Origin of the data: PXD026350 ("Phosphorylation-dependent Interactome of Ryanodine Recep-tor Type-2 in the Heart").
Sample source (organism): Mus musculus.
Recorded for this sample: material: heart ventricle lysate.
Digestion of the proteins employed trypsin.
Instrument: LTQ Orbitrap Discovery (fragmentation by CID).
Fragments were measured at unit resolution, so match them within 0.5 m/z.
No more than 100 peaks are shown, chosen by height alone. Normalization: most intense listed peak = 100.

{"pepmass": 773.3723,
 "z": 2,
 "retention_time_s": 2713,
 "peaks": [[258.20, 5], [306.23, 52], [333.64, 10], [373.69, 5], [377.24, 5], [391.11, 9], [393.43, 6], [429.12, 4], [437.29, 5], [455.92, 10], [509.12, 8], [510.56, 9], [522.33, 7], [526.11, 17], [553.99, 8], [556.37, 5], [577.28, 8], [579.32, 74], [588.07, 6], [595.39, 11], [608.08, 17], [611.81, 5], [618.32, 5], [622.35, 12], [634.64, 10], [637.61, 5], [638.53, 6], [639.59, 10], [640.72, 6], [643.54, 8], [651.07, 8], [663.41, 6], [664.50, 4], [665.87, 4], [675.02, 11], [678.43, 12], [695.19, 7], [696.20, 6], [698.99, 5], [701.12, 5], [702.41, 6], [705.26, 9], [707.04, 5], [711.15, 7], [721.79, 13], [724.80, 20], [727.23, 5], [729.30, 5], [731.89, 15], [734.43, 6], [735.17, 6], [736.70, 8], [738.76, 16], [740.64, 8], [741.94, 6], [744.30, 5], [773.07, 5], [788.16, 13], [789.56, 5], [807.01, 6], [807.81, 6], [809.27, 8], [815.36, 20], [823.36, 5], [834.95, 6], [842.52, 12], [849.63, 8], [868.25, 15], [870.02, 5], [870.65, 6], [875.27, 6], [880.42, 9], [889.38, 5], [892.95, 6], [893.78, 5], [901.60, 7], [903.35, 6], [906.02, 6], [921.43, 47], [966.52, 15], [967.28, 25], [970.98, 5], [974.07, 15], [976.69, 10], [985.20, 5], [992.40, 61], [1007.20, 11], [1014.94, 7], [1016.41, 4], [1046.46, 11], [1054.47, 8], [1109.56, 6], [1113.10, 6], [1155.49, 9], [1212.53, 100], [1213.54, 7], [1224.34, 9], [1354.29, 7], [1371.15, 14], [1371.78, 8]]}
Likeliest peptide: [Carbamidomethyl]-YLGYANEVGEAFR
Confidence: very likely, 85%
Mods: carbamidomethylation on the N-terminus | Molecular formula: C70H100N18O22 | Calculated monoisotopic mass: 1544.7260 Da | Matched intensity: 41% | Cleavages seen: 9 of 12 | From protein: Mitochondrial fission process protein 1 (Mtfp1, Q9CRB8) | Neutral mass: 1544.730 Da | Stretches of unproven order: Y1-L2, N6-E7, E10-A11
Annotated peaks:
a2 306.23
b3 391.11
y4 522.33
a4 526.11
y5 579.32
y6 678.43
b7 868.25
y8-H2O 903.35
y8 921.43
b8 967.28
y9 992.40
y10 1155.49
y11 1212.53
y11 iso1 1213.54
b11 1224.34
b12 1371.78